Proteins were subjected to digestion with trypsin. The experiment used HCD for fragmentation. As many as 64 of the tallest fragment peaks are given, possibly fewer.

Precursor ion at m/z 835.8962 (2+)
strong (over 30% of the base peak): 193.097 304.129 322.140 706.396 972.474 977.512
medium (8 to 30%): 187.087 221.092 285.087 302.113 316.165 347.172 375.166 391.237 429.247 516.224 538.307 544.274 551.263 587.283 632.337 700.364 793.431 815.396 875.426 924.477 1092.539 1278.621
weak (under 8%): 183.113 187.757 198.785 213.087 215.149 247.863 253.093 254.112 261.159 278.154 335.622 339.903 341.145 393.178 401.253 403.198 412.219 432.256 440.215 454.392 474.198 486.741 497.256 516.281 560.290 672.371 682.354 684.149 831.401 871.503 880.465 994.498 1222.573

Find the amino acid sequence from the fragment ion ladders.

The precursor m/z of 835.8962 at charge 2+ translates to a neutral mass of 1669.778 Da.

y ions read from the C-terminal end; the starting point is water plus a proton (19.018):
y2 278.154: +259.136 = a gap consistent with K + M
y3 391.237: +113.083 = L/I
y4 538.307: +147.070 = F
y6 706.396: +168.089 = a gap consistent with A + P
y7 793.431: +87.035 = S
y8 880.465: +87.034 = S
y9 977.512: +97.047 = P
y10 1092.539: +115.027 = D
y11 1278.621: +186.082 = W
The whole peptide (MH+) lies 392.16 above the last y ion, matching unidentified residues

We read the b series from the N-terminus, starting from a proton (1.007):
b2 221.092: +220.085 = a gap consistent with G + Y
b3 322.140: +101.048 = T
b4 393.178: +71.038 = A

Putting the steps together: [220.085]TAWDPSS[168.089]FL[259.136]. This is not a full sequence. L = Leu or Ile.

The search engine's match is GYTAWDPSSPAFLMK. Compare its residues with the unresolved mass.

The gap of 220.085 is GY, calculated 220.085.
The gap of 168.089 is PA, calculated 168.090.
The gap of 259.136 is MK, calculated 259.135.
Calculated mass 1669.781 Da; observed 1669.778 Da.

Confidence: 0.99
Matched peaks:
193.097 a2
213.087 int DP
221.092 b2
261.159 int FL
278.154 y2
302.113 int WD
304.129 b3-18
316.165 int PAF
322.140 b3
375.166 b4-18
391.237 y3
393.178 b4
403.198 int SPAF
429.247 int PAFL
440.215 int PSSPA
474.198 int TAWD
538.307 y4
560.290 int PAFLM
587.283 int PSSPAF
706.396 y6
793.431 y7
880.465 y8
977.512 y9
1092.539 y10
1278.621 y11